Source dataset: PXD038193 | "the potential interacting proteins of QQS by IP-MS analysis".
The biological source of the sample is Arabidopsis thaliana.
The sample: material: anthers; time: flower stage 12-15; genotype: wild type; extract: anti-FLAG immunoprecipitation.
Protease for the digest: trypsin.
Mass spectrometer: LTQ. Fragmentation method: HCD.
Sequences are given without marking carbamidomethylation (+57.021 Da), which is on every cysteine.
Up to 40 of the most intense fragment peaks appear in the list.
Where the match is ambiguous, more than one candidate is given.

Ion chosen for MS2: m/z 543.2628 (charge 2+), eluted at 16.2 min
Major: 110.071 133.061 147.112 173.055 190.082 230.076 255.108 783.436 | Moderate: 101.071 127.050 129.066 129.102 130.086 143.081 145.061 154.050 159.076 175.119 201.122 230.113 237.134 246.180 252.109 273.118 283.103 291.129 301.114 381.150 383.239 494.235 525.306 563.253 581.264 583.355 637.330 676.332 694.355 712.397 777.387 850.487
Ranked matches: {"GGHELSLTTGN": 0.99}
Molecular formula: C44H72N14O18 | Calculated mass: 1084.5149 Da | Precursor mass error: -3.5 ppm | Termini: one end was not made by the enzyme
Labelled peaks:
133.061	y1
190.082	y2
291.129	y3
252.109	b3
381.150	b4
494.235	b5
581.264	b6
694.355	b7
173.055	y2-NH3
273.118	y3-H2O
563.253	b6-H2O
777.387	b8-H2O
159.076	int(TG)
201.122	int(LS)
110.071	imm. H